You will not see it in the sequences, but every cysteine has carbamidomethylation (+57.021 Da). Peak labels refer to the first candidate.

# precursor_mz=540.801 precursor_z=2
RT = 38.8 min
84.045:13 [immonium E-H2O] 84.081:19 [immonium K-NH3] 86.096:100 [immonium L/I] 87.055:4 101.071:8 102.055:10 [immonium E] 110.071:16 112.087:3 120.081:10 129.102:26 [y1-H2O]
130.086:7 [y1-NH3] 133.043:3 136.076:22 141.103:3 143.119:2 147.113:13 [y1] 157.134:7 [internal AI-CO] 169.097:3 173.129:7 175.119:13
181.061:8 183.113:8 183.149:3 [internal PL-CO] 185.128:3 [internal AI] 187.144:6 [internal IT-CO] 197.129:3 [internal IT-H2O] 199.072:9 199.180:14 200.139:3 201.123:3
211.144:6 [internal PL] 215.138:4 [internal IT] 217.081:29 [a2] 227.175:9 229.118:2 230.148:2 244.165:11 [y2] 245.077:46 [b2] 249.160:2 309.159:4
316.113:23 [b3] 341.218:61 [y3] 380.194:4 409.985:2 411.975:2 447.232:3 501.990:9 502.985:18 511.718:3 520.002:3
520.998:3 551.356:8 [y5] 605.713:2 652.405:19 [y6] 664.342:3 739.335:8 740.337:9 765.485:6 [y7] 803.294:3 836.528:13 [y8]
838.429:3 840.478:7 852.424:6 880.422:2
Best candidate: DEAITPLPPK [99%]
Elemental formula: C49H81N11O16
Intensity explained: 64%
Bonds covered: 7 of 9
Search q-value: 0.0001
From protein: Mimecan (OGN, P20774)
Protein positions: 76-85
Protein's organism: Homo sapiens
Neutral mass: 1079.587 Da
Stretches of unproven order: D1-E2, P6-L7

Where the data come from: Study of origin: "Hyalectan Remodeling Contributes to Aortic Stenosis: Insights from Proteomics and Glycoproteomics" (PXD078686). The sample originates from Homo sapiens. The sample: material: aortic valve leaflet; extract: 4 M guanidine hydrochloride extract (core matrisome), deglycosylated. Protease: trypsin. Which instrument and fragmentation? Q Exactive HF and HCD.